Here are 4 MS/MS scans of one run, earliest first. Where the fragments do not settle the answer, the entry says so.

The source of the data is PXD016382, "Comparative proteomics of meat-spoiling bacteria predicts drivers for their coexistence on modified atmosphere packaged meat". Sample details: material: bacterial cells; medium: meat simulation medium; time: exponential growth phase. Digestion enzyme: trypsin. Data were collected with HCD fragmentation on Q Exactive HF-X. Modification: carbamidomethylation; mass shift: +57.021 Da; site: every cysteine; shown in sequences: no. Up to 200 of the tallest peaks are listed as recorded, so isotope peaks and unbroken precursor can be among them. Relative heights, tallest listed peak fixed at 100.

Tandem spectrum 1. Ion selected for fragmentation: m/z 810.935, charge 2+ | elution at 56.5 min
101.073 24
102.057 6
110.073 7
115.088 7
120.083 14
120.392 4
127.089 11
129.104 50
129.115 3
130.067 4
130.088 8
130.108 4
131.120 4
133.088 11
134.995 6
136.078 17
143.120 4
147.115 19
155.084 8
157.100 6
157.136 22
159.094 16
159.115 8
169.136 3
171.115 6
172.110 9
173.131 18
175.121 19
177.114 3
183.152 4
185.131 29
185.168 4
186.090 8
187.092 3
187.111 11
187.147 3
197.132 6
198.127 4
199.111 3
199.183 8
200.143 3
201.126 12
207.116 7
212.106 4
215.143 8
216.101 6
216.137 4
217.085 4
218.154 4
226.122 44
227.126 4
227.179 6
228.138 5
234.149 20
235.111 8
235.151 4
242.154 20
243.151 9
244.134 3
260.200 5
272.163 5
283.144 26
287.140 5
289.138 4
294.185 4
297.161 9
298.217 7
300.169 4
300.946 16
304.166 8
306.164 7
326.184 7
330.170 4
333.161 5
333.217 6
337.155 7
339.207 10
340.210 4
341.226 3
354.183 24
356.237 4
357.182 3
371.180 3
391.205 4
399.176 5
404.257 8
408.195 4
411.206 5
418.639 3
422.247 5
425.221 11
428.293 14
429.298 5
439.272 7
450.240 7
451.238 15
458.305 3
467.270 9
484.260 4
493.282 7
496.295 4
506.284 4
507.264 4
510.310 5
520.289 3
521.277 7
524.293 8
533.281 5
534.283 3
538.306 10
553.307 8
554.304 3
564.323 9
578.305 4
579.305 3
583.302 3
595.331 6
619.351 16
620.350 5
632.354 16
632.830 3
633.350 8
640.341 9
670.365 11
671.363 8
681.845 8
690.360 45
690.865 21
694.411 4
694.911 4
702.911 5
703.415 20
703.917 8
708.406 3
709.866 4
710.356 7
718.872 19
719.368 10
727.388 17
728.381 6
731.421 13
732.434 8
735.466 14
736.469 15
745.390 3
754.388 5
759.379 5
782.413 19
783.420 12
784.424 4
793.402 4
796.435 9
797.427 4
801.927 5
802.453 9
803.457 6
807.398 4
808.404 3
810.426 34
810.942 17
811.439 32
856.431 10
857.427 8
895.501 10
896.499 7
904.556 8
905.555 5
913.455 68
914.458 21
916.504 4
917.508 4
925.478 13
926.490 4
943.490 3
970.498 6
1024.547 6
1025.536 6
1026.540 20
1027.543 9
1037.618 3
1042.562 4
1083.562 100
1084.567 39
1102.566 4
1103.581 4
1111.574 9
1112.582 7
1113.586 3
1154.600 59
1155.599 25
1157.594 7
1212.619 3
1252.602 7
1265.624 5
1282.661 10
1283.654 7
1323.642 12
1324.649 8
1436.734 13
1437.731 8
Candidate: ALIAN[-17.0265]MVEGVSTGFTK 35%
Ion assignments: 102.057 [E immonium], 120.083 [F immonium], 129.104 [y1-H2O], 130.088 [y1-NH3], 147.115 [y1], 157.136 [a2], 185.131 [b2], 298.217 [b3], 553.307 [y5], 578.305 [y11++], 640.341 [y6], 709.866 [y14-H2O++], 710.356 [y14-NH3++], 718.872 [y14++], 719.368 [y14++ iso1], 796.435 [y8], 801.927 [prec-H2O++], 925.478 [y9], 926.490 [y9 iso1], 1024.547 [y10], 1252.602 [y12], 1323.642 [y13], 1324.649 [y13 iso1], 1436.734 [y14], 1437.731 [y14 iso1]

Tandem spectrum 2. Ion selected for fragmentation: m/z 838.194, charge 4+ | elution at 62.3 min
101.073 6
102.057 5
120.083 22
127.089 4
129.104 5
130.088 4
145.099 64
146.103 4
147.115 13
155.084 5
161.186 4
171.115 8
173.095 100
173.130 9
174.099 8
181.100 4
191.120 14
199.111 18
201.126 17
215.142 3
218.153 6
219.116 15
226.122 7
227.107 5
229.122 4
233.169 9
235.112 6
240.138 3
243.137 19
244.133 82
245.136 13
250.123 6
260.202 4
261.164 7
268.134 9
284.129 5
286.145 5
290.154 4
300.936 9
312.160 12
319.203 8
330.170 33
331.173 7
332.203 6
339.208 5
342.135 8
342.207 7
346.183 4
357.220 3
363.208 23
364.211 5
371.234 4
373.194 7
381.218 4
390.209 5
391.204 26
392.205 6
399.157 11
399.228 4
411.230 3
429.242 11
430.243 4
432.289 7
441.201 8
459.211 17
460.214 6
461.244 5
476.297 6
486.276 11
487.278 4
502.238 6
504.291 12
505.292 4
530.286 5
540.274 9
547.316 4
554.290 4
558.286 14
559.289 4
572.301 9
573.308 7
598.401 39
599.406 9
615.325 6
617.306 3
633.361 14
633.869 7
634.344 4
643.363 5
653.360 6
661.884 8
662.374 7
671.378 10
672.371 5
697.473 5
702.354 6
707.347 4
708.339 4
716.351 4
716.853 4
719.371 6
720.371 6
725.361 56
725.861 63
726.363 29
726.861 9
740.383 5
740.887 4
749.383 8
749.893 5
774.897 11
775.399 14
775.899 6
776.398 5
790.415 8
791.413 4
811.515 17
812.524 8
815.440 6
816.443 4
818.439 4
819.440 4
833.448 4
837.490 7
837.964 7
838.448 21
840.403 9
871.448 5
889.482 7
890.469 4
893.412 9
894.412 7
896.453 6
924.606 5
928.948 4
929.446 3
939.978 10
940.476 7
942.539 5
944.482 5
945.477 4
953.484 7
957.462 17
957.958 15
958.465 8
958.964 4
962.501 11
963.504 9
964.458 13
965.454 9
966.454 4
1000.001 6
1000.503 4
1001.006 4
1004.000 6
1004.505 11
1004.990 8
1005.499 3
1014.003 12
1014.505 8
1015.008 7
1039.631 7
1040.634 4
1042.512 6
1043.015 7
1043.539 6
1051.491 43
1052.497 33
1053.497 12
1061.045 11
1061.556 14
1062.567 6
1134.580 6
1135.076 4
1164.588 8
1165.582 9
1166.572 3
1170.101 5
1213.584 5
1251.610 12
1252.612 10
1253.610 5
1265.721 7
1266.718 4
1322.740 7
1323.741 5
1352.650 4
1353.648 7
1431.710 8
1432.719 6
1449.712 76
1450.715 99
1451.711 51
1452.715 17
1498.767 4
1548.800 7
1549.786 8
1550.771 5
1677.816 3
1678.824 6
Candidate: DFGGLYHVLHGTISPM[+15.9949]DGIGPEDINVPQLLK at M+1 80%
Ion assignments: 101.073 [Q immonium], 102.057 [E immonium], 120.083 [F immonium], 129.104 [y1-H2O], 130.088 [y1-NH3], 147.115 [y1], 235.112 [a2], 260.202 [y2], 598.401 [y5], 599.406 [y5 iso1], 633.361 [y11++], 633.869 [y11++ iso1], 653.360 [y12-NH3++], 661.884 [y12++], 697.473 [y6], 740.383 [b14-H2O++], 740.887 [b14-H2O++ iso1], 749.383 [b14++], 811.515 [y7], 812.524 [y7 iso1], 833.448 [prec-H2O++++], 924.606 [y8], 928.948 [b17++], 929.446 [b17++ iso1], 957.462 [b18++], 957.958 [b18++ iso1], 958.465 [b18++ iso2], 958.964 [b18++ iso3], 1004.990 [b19-H2O++], 1005.499 [b19-H2O++ iso1], 1014.003 [b19++], 1014.505 [b19++ iso1], 1015.008 [b19++ iso2], 1039.631 [y9], 1040.634 [y9 iso1], 1042.512 [b20++], 1043.015 [b20++ iso1], 1265.721 [y11], 1266.718 [y11 iso1], 1322.740 [y12], 1323.741 [y12 iso1]

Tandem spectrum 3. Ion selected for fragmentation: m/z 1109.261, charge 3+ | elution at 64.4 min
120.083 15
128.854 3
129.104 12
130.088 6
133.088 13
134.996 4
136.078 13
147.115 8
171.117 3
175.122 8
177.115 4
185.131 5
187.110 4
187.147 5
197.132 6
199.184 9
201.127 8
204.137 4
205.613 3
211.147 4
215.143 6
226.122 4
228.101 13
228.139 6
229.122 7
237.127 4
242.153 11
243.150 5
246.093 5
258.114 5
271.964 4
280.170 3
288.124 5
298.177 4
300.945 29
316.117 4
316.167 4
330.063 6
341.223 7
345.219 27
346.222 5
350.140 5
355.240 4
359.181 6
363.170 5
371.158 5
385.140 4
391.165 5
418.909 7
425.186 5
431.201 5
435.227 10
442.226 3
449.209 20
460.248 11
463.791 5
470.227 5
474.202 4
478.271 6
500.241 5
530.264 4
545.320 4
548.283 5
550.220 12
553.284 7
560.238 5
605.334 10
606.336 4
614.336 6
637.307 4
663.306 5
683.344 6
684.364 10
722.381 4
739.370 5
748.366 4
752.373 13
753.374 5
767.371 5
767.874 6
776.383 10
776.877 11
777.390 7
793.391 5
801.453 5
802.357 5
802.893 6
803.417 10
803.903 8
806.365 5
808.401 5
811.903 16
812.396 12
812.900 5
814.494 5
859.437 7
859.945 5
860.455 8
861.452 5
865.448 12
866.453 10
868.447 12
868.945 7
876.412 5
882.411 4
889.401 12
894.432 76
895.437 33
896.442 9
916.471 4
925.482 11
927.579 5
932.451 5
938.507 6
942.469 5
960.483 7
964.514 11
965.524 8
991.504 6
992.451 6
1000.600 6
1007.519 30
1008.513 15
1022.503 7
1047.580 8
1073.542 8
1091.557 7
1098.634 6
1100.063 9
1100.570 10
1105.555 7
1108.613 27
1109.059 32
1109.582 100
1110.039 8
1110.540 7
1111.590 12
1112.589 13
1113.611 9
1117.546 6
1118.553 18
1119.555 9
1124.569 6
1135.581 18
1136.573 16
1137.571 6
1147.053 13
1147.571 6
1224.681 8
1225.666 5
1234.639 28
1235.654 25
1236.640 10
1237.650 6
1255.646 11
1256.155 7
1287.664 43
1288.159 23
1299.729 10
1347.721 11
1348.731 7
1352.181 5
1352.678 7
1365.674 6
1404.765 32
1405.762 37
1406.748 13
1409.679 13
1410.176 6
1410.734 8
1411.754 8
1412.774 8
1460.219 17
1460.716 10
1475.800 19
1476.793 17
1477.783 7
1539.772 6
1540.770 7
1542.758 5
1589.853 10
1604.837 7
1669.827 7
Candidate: YFNKPASDVTIEEGALLAGLVQLPSSYDPTK at M+2 99%
Ion assignments: 120.083 [F immonium], 129.104 [y1-H2O], 130.088 [y1-NH3], 136.078 [Y immonium], 147.115 [y1], 242.153 [internal-GAL], 258.114 [internal-EGA], 316.117 [internal-EEG], 341.223 [internal-LVQ], 345.219 [y3], 346.222 [y3 iso1], 355.240 [internal-GALL], 425.186 [b3], 460.248 [y4], 550.220 [internal-PSSYD], 553.284 [b4], 683.344 [b12++], 739.370 [b13-NH3++], 767.371 [b14-H2O++], 767.874 [b14-NH3++], 776.383 [b14++], 776.877 [b14++ iso1], 802.893 [b15-H2O++], 808.401 [b7], 811.903 [b15++], 859.437 [b16-H2O++], 859.945 [b16-H2O++ iso1], 860.455 [b16-H2O++ iso2], 868.447 [b16++], 868.945 [b16++ iso1], 876.412 [y8-H2O], 894.432 [y8], 895.437 [y8 iso1], 896.442 [y8 iso2], 916.471 [b17-NH3++], 960.483 [b18++], 1007.519 [y9], 1008.513 [y9 iso1], 1022.503 [b9], 1105.555 [b10-H2O], 1117.546 [y10-H2O], 1118.553 [y10-NH3], 1119.555 [y10-NH3 iso1], 1135.581 [y10], 1234.639 [y11], 1236.640 [b11], 1237.650 [b11 iso1], 1347.721 [y12], 1348.731 [y12 iso1], 1365.674 [b12], 1404.765 [y13], 1405.762 [y13 iso1], 1475.800 [y14], 1476.793 [y14 iso1]

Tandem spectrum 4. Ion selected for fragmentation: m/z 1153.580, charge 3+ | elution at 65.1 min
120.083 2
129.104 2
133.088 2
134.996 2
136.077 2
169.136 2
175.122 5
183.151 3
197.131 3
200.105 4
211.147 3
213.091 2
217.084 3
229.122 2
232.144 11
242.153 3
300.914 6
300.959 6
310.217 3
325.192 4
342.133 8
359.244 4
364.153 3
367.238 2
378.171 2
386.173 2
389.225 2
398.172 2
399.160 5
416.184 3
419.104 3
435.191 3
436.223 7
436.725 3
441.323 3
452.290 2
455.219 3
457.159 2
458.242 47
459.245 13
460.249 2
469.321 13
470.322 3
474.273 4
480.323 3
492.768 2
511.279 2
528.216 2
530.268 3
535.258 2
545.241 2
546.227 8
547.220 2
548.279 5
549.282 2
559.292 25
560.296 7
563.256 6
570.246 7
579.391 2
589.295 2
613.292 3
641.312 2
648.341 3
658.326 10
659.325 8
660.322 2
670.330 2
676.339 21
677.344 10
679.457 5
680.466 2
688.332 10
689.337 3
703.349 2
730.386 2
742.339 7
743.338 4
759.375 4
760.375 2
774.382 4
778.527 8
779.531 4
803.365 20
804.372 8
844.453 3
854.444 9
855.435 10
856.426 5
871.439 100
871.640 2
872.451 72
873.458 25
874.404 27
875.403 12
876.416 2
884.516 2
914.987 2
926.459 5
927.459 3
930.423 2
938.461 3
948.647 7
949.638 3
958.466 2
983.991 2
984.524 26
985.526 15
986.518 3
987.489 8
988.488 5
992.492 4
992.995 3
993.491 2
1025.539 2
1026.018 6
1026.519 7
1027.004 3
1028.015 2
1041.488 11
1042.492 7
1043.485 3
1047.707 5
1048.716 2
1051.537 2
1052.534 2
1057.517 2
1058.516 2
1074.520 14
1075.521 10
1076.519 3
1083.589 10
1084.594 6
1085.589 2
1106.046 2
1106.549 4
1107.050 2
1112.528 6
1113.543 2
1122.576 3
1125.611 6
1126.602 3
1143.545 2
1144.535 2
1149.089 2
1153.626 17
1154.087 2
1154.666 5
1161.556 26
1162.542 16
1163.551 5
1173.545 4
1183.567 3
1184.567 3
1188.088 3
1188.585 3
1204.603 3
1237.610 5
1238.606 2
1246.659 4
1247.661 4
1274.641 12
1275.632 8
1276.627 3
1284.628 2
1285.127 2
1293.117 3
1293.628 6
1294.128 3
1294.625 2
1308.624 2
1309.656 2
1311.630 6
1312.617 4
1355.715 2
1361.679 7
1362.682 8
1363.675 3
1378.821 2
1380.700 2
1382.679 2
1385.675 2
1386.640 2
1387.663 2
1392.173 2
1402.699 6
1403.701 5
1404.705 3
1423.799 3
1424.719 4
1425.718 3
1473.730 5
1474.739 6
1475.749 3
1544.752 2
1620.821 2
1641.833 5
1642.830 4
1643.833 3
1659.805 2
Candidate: QASEFLPVPGVTEEELADAAQLSSLADETPEGR at M+2 99%
Ion assignments: 120.083 [F immonium], 175.122 [y1], 200.105 [b2], 232.144 [y2], 310.217 [internal-LPV], 364.153 [internal-SEF], 386.173 [internal-DAAQ], 398.172 [b4-H2O], 399.160 [b4-NH3], 416.184 [b4], 435.191 [internal-ASEF], 458.242 [y4], 459.245 [y4 iso1], 460.249 [y4 iso2], 535.258 [a5], 545.241 [b5-H2O], 546.227 [b5-NH3], 559.292 [y5], 560.296 [y5 iso1], 563.256 [b5], 613.292 [internal-PGVTEE], 648.341 [a6], 658.326 [b6-H2O], 659.325 [b6-H2O iso1], 670.330 [y6-H2O], 676.339 [b6], 677.344 [b6 iso1], 688.332 [y6], 689.337 [y6 iso1], 803.365 [y7], 804.372 [y7 iso1], 855.435 [b8-NH3], 874.404 [y8], 875.403 [y8 iso1], 987.489 [y9], 988.488 [y9 iso1], 1074.520 [y10], 1075.521 [y10 iso1], 1076.519 [y10 iso2], 1125.611 [b11], 1143.545 [y11-H2O], 1144.535 [y11-NH3], 1161.556 [y11], 1274.641 [y12], 1284.628 [y25-NH3++], 1285.127 [y25-NH3++ iso1], 1355.715 [b13], 1382.679 [y27-NH3++], 1385.675 [y13-NH3], 1402.699 [y13], 1403.701 [y13 iso1], 1404.705 [y13 iso2], 1473.730 [y14], 1474.739 [y14 iso1], 1475.749 [y14 iso2], 1659.805 [y16]